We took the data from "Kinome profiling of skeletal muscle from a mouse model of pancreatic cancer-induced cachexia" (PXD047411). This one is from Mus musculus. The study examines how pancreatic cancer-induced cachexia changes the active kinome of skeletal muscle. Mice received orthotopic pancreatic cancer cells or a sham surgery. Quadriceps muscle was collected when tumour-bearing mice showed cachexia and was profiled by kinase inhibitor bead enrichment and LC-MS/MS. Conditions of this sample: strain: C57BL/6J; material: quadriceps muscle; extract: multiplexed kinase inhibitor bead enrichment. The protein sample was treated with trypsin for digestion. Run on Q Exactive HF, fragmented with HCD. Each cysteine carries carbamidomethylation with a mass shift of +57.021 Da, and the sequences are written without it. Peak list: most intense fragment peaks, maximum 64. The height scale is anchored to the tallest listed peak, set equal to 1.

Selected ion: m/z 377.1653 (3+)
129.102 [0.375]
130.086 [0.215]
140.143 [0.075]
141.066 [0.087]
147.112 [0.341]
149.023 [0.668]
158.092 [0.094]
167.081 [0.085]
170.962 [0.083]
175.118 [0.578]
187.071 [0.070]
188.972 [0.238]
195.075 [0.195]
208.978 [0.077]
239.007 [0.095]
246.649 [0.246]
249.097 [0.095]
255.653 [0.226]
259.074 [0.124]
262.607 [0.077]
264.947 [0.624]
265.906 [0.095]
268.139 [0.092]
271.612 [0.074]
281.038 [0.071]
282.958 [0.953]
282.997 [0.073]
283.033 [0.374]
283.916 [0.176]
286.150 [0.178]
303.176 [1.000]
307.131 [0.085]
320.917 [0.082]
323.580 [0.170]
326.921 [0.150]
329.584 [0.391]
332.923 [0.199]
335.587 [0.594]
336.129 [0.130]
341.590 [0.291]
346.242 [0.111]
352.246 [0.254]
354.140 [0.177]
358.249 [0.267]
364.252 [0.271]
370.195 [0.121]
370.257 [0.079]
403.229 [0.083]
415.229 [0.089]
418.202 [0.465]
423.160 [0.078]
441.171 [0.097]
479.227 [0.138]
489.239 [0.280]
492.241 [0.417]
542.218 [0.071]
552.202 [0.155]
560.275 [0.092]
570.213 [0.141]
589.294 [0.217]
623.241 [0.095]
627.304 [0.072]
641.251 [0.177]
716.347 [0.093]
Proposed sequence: SEHSEAADQR
Probability: 99%
PTMs: none
Monoisotopic mass: 1128.4796 Da
Intensity explained: 27%
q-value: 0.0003
Measured neutral mass: 1128.474 Da
Assignments: y1 +R 175.118 | y2 +Q 303.176 | y3 +D 418.202 | y4 +A 489.239 | y5 +A 560.275 | b3 +SEH 354.140 | b4 +S 441.171 | b5 +E 570.213 | b6 +A 641.251 | y1-NH3 158.092 | y2-NH3 286.150 | b3-H2O 336.129 | b4-H2O 423.160 | b5-H2O 552.202 | b6-H2O 623.241 | a5 542.218